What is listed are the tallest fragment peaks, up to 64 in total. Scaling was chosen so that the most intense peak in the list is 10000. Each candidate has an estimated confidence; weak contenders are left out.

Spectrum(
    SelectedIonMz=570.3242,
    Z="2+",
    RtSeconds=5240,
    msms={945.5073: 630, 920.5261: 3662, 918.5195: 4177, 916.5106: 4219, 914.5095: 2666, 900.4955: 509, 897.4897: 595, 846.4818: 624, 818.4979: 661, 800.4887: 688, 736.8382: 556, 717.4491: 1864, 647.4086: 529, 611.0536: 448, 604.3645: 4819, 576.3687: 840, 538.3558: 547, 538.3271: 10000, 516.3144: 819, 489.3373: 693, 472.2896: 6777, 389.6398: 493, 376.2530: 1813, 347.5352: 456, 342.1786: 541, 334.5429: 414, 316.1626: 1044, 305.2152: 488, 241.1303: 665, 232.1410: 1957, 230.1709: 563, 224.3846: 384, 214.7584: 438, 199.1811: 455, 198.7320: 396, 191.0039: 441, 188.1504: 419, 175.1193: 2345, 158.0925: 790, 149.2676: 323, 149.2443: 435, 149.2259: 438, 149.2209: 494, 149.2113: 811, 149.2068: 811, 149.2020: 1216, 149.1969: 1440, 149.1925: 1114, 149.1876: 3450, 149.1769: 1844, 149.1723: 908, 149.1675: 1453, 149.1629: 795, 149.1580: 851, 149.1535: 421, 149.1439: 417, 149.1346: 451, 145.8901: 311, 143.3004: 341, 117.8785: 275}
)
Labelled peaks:
* 538.3271 = prec-CH4SO++
* 472.2896 = y4-CH4SO
* 604.3645 = b3
* 175.1193 = y1
* 717.4491 = b4
* 376.2530 = b1
* 576.3687 = a3
* 158.0925 = y1-NH3
* 489.3373 = b2
* 800.4887 = b5-H2O
* 818.4979 = b5
* 305.2152 = whole tag
Suggested sequence: [TMTpro]-ALDLTM[Oxidation]R 98%
Mods: a TMTpro tag on the N-terminus and oxidation on M6
Formula: C42[13C]7H87N11[15N]2O15S
Calculated monoisotopic mass: 1138.6341 Da
Error: -0.2 ppm
Explained intensity: 40%
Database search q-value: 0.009

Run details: Species sampled: Mus musculus. Experimental condition: strain: Ts65Dn x B6C3F1 offspring; material: cerebral cortex synaptic fraction; extract: Triton-insoluble synaptic fraction. The protease here was trypsin. Data were collected on Orbitrap Fusion.